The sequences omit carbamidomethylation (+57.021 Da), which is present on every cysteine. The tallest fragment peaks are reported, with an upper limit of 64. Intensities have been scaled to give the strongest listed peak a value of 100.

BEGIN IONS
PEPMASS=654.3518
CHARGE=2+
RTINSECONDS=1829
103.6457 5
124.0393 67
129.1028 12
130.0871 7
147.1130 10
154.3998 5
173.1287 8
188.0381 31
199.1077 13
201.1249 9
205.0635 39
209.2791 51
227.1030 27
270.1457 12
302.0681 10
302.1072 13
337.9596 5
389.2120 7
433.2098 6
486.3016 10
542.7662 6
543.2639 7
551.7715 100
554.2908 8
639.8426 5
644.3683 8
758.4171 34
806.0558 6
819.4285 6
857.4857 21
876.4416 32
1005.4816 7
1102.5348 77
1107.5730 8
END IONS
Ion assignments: y1+ +K = 147.1130, y4+ +PNK = 486.3016, y6+ +AS = 644.3683, y7+ +N = 758.4171, y8+ +V = 857.4857, y10+ +SY = 1107.5730, y10++ = 554.2908, b2+ +LS = 201.1249, y1-H2O+ = 129.1028, y1-NH3+ = 130.0871, b3-H2O+ = 270.1457, b4-H2O+ = 433.2098, a2+ = 173.1287
Putative IDs:
1. LSSYVNASPNKK - high
PTMs: none
Formula: C57H94N16O19
Calculated mass: 1306.6881 Da
Intensity explained: 23%
Species: Liquorilactobacillus hordei
Order taken from the database: L1-S2, S3-Y4, A7-S8, P9-K11

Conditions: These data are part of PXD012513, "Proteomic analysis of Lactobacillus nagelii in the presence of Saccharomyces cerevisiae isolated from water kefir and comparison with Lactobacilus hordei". Experimental condition: organism: Liquorilactobacillus hordei; strain: TMW 1.1822; material: whole culture cells; treatment: none (single culture); time: 10 hour; medium: water kefir medium. Protein digestion was performed with trypsin. Instrument used: Q Exactive HF. Fragmentation used: HCD.